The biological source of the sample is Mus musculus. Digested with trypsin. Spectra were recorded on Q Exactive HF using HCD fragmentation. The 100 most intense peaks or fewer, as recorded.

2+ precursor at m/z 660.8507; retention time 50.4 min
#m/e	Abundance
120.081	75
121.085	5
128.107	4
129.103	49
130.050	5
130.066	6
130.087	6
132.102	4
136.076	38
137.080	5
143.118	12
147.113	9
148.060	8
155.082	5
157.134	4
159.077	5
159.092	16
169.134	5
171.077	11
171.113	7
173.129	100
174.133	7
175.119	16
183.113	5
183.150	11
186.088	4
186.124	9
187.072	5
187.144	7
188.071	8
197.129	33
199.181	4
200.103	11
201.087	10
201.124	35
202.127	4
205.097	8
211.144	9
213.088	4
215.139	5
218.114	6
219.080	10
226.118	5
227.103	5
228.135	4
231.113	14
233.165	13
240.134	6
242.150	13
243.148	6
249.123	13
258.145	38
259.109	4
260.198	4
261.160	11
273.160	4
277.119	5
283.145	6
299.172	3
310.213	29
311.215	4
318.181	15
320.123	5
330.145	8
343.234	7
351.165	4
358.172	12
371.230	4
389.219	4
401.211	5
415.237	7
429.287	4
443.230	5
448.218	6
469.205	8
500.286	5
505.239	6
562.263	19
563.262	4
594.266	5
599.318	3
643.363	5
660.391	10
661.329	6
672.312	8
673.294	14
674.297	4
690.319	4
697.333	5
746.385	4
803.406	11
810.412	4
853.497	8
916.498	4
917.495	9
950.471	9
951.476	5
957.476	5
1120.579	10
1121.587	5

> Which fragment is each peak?
Imm-F 120.081
Imm-F isotope 121.085
Imm-W 159.092
a2 173.129
a2 isotope 174.133
b2-H2O 183.113
b2 201.124
b2 isotope 202.127
y1 205.097
b3-H2O 240.134
b3 258.145
int. LQG 299.172
int. GLF 318.181
y2 320.123
a4 343.234
int. GGKD 358.172
b4 371.230
int. FLQ 389.219
y3 448.218
b5-H2O 500.286
y4 505.239
y5 562.263
y5 isotope 563.262
y6-H2O 672.312
y6-NH3 673.294
y6-NH3 isotope 674.297
y6 690.319
y7 803.406
y8 950.471
y8 isotope 951.476
y10 1120.579
y10 isotope 1121.587

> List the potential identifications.
TVGLFLQGGKDW
Estimated confidence: 0.99

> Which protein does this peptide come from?
Glycerol-3-phosphate dehydrogenase, mitochondrial (Gpd2, Q64521), residues 464 to 475.

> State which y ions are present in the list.
y1, y2, y3, y4, y5, y6, y7, y8 and y10.